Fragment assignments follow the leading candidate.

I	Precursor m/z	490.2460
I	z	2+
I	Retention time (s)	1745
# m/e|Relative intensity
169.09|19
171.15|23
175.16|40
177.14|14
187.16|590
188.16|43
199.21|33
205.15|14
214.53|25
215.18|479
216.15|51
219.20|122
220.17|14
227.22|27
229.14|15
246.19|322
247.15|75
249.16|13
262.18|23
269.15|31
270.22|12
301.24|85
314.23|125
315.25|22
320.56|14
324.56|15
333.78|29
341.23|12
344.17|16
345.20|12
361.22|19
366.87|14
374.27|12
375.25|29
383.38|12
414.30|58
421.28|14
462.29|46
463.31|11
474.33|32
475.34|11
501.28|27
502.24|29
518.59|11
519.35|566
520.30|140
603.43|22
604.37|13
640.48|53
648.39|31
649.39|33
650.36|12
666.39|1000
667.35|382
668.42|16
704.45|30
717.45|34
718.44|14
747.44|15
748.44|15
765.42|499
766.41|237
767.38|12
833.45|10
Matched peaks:
  175.16 y1
  246.19 y2
  462.29 y4
  519.35 y5
  666.39 y6
  333.78 y6(2+)
  765.42 y7
  215.18 b2
  314.23 b3
  502.24 y5-NH3
  648.39 y6-H2O
  649.39 y6-NH3
  187.16 a2
  463.31 y4 13C
  520.30 y5 13C
  650.36 y6-NH3 13C
  667.35 y6 13C
  766.41 y7 13C
Proposed peptide: DVVFGTDAR [99%]
Mods: none; Calculated monoisotopic mass: 978.4771 Da; Precursor mass error: +0.4 ppm; Intensity explained: 79%; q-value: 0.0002; Observed mass: 978.477 Da; Order taken from the database: D1-V2, T6-D7

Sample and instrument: Sample details: organism: enrichment culture (Acetobacterium wieringae and Comamonas sp.); material: cells; medium: H2/bicarbonate minimal medium; treatment: no isoprene; time: 10 days. Digestion of the proteins employed trypsin. Mass spectrometer: Orbitrap Fusion Lumos. Fragmentation method: HCD. Fragment m/z values are accurate only to about 0.5.